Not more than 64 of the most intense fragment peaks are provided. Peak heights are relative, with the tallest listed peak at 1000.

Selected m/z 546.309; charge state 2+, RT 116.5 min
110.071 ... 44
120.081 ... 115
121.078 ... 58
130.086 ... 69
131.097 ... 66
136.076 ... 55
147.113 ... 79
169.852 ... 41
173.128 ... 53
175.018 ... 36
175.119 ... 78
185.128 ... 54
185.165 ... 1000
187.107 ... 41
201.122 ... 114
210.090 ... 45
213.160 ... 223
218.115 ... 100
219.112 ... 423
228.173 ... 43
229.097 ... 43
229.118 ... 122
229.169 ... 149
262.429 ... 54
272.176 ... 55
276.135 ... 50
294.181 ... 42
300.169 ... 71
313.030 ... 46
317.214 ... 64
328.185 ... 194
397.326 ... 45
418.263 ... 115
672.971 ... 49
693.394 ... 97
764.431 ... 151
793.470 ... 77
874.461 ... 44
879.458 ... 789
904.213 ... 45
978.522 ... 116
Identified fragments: imm(F) at 120.081, y1-NH3 at 130.086, y1 at 147.113, a2 at 185.165, b2 at 213.160, int. AF at 219.112, int. FQ at 276.135, y3 at 317.214, b3 at 328.185, y4 at 418.263, y6 at 693.394, y7 at 764.431, y8 at 879.458, y9 at 978.522
Possible identities:
#1 LVDAFQTGLK [firm]
Modified residues: none | Chemical formula: C50H82N12O15 | Calculated mass: 1090.6023 Da | Bond coverage: 7 of 9 | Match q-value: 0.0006 | Protein: Kinesin motor domain-containing protein (LOC112278033, A0A2K1ICI5) | Observed mass: 1090.603 Da | Order not fixed by the main ion series: F5-Q6, G8-L9

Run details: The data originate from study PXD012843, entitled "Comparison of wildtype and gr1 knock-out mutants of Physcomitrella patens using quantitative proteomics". Sample: Physcomitrium patens. Sample details: material: protonema; treatment: low light; mixed genotypes: wild type background (plastid roGFP2 sensor line) and gr1 knockout. The protease here was trypsin. Spectra were recorded on Q Exactive using HCD fragmentation.